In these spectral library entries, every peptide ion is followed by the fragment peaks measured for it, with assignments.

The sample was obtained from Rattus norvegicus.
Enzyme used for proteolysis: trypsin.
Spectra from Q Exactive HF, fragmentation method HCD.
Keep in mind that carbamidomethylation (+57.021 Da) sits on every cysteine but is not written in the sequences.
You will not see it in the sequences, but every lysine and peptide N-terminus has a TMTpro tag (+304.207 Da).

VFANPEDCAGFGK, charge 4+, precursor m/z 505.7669
120.081 100.0 = immonium F, 136.076 4.7, 156.077 4.7, 169.097 2.9, 175.119 5.6, 177.102 7.0, 194.648 2.7, 199.108 7.4 = int PE-CO
226.163 8.4 = y1++, 227.102 10.0 = int PE, 230.170 9.8, 232.140 6.4, 233.180 3.4, 235.119 8.6, 237.174 5.9, 253.129 14.2
256.093 2.1, 289.096 2.2 = int CAG, 304.029 6.5, 305.214 23.6 = intact tag, 312.177 3.1, 323.224 4.5, 324.119 3.5 = int PED-H2O, 341.145 3.2 = int NPE
342.129 13.7 = int PED, 359.156 3.9, 362.236 3.2, 376.288 10.7 = a1, 387.097 2.2, 388.288 5.8, 390.304 2.3, 392.247 3.1
393.140 3.3, 394.735 2.1, 403.280 2.2, 404.283 37.6 = b1, 406.262 3.5, 411.151 7.1, 418.298 8.9, 420.241 2.9
436.230 2.2, 451.320 16.9 = y1, 463.284 2.6, 467.322 3.5, 473.253 5.7, 502.160 4.0 = int PEDC, 508.341 46.9 = y2, 523.357 3.3 = a2
530.767 2.1, 550.349 2.1, 551.351 26.2 = b2, 565.275 3.4, 581.361 9.1, 594.393 3.4 = a3, 622.388 20.4 = b3, 652.399 3.6
655.410 4.2 = y3, 662.325 5.2, 681.389 2.2, 691.408 4.2, 708.436 2.5 = a4, 712.432 3.6 = y4, 736.432 21.5 = b4, 737.410 9.5
Posterior probability: 0.99

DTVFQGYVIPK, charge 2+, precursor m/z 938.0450
120.081 10.3 = immonium F, 136.076 10.7 = immonium Y, 159.092 4.2, 183.149 2.9, 221.092 2.4 = int GY, 230.170 25.7, 233.180 7.7, 235.119 3.7
248.194 2.8, 276.135 5.2 = int FQ, 297.192 2.7, 304.020 6.2, 304.032 7.2, 305.215 24.9 = intact tag, 320.161 3.2 = int GYV, 323.171 4.0
323.226 3.8, 333.156 3.4 = int FQG, 348.257 2.8, 349.151 2.8 = int QGY, 376.252 2.2, 388.288 11.3, 390.304 8.2, 394.246 3.1
418.299 12.9, 420.242 28.6 = b1, 422.240 5.7, 431.193 2.6, 451.320 26.0 = y1, 461.305 2.4, 476.758 5.2, 493.294 4.6 = a2
503.280 3.4 = b2-H2O, 521.290 26.3 = b2, 533.326 62.0, 547.371 4.5, 548.335 2.7, 548.373 100.0 = y2, 565.363 6.9, 592.363 14.2 = a3
602.348 4.8 = b3-H2O, 615.368 2.2, 618.414 4.1, 620.358 36.3 = b3, 646.410 11.4, 661.458 7.2 = y3, 664.367 3.0, 694.406 2.5
739.431 5.8 = a4, 767.427 18.7 = b4, 784.453 3.7, 807.489 3.7, 867.489 2.8 = a5, 895.486 13.9 = b5, 952.507 18.6 = b6, 1087.575 12.3 = a7
1115.570 18.6 = b7, 1131.671 2.3, 1132.672 2.3, 1186.643 2.2 = a8, 1214.640 8.3 = b8, 1228.721 5.5, 1229.724 7.7, 1327.724 2.2 = b9
Posterior probability: 0.99

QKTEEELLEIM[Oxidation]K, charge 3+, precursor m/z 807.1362
120.081 10.5, 136.076 15.4, 174.153 8.0, 175.119 19.6, 179.170 7.9, 215.139 9.8, 226.118 13.4, 228.134 9.0
230.170 74.7, 232.140 8.0, 232.177 8.5, 233.180 24.1, 243.134 10.3, 304.025 28.9, 305.214 55.6 = intact tag, 323.225 35.3
327.188 11.4, 336.193 10.6, 341.185 11.3, 348.256 10.6, 350.191 24.8, 357.216 7.9, 357.696 44.8, 371.214 45.7
376.251 14.4, 376.287 12.6, 388.288 28.3, 404.283 18.0, 414.238 9.9, 418.298 10.0, 428.236 78.7, 433.272 18.2 = b1
447.289 8.4, 451.320 91.9 = y1, 475.320 8.4, 484.778 16.7, 508.342 7.8, 512.755 10.7, 519.310 11.4, 521.760 13.4
529.266 16.0, 533.777 12.5, 534.280 17.8, 534.357 47.4 = y2-CH4SO, 542.291 100.0, 548.336 13.6 = b4++, 562.315 29.5, 576.367 8.5
577.327 23.9, 588.378 19.3, 598.355 10.0 = y2, 604.362 34.9, 612.858 22.9 = b5++, 647.440 21.5 = y3-CH4SO, 659.415 8.1, 663.381 18.6
677.379 67.7 = b6++, 719.922 9.1, 733.921 51.2 = b7++, 741.422 11.6, 776.486 11.2 = y4-CH4SO, 790.463 17.0 = b8++, 854.984 17.1 = b9++, 889.567 8.8 = y5-CH4SO
Posterior probability: 0.99

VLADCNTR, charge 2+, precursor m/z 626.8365
144.077 2.9, 158.093 9.8 = y1-NH3, 175.119 31.1 = y1, 184.072 2.3, 187.072 2.4 = int AD, 216.098 4.0 = int NT, 230.060 2.6, 230.170 18.8
233.180 5.2, 259.140 7.6 = y2-NH3, 275.081 7.9 = int CN, 276.065 6.1 = int DC, 276.167 8.3 = y2, 300.156 4.3 = int LAD, 304.022 5.0, 304.033 2.6
305.215 20.4 = intact tag, 317.183 2.6, 355.173 2.2, 356.157 4.5, 358.118 2.4 = int CNT-H2O, 359.102 2.5, 373.183 11.4 = y3-NH3, 376.129 4.9 = int CNT
376.251 4.5, 376.288 16.9 = a1, 388.288 4.0, 390.210 6.0 = y3, 404.283 26.9 = b1, 433.272 3.4, 434.257 2.7, 442.274 3.0
451.320 7.5, 459.230 5.9, 491.156 2.8 = int DCNT, 499.160 2.6, 506.215 2.6, 516.188 2.6, 517.367 15.6 = b2, 532.230 2.7 = y4-H2O
533.214 10.1 = y4-NH3, 550.241 100.0 = y4, 562.192 2.2, 588.404 7.5 = b3, 648.240 3.5 = y5-NH3, 665.267 6.5 = y5, 703.432 16.6 = b4, 736.304 7.4 = y6
832.364 4.5 = y7-NH3, 835.468 2.2 = a5, 849.389 10.8 = y7, 863.461 2.7 = b5, 977.507 2.8 = b6, 1020.488 2.3, 1023.503 4.2, 1074.503 5.7
1077.511 5.5, 1079.519 7.3, 1080.520 9.0, 1091.529 14.4, 1092.528 26.9, 1094.538 15.1, 1095.539 24.0, 1097.545 33.0
Posterior probability: 0.99